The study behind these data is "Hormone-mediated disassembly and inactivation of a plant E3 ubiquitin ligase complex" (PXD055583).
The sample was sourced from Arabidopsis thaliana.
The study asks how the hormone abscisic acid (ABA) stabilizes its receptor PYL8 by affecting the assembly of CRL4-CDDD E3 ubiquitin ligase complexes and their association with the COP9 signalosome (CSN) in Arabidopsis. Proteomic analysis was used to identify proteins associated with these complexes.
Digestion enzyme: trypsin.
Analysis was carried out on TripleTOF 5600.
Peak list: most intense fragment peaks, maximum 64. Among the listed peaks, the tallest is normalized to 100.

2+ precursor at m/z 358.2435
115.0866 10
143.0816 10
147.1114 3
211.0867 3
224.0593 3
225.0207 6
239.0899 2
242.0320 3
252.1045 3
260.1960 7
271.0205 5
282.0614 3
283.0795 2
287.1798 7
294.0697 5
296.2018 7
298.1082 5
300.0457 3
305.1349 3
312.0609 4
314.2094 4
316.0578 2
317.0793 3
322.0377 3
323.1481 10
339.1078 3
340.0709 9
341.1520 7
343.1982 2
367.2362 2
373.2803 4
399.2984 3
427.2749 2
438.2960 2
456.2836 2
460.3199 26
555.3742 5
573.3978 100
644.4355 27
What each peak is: y(1) = 147.1114, y(2) = 260.1960, y(3) = 373.2803, y(4) = 460.3199, y(5) = 573.3978, y(6) = 644.4355, b(2) = 143.0816, b(4) = 343.1982, b(5) = 456.2836, y(6)-NH3++ = 314.2094, a(2) = 115.0866
Leading candidate: AALSLLK (fair, 65%) / AALSIIK (speculative, 30%)
The I/L forms fit the peaks equally well.
Precursor neutral mass: 714.472 Da